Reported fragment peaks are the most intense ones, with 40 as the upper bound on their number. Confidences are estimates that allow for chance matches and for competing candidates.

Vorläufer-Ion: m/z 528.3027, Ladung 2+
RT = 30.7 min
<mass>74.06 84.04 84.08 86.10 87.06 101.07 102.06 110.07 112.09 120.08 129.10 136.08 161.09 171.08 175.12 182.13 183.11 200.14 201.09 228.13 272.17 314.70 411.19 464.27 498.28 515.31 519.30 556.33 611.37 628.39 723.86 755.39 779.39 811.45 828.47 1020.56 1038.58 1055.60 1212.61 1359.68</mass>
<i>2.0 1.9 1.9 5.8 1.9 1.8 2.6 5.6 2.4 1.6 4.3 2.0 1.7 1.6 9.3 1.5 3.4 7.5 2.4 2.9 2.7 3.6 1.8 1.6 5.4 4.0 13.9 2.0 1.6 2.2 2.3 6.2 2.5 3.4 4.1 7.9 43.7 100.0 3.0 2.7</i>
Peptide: QVAELPSRR
Estimated probability: 99%
Modifications: none
Theoretical neutral mass: 1054.5883 Da
Protein match: Kelch-like protein 2 (KLHL2, O95198)
Position in protein: 335-343
Precursor neutral mass: 1054.591 Da
Order not fixed by the main ion series: A3-E4, P6-R8
Peak labels: 84.04 imm E-18 | 86.10 imm L/I | 101.07 a(1) | 102.06 imm E | 112.09 imm R-17 | 175.12 y(1) | 200.14 a(2) | 228.13 b(2) | 314.70 y(5)^2+ | 411.19 b(4)-17 | 464.27 y(8)^2+ | 498.28 y(4)-17 | 515.31 y(4) | 519.30 precursor-18^2+ | 611.37 y(5)-17 | 628.39 y(5) | 811.45 y(7)-17 | 828.47 y(7) | 1055.60 precursor

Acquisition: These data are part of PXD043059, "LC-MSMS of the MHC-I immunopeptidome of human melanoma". The sample is from Homo sapiens. Sample conditions: extract: MHC class I immunoprecipitated peptides. Sample preparation did not include digestion with a protease. Spectra from orbitrap.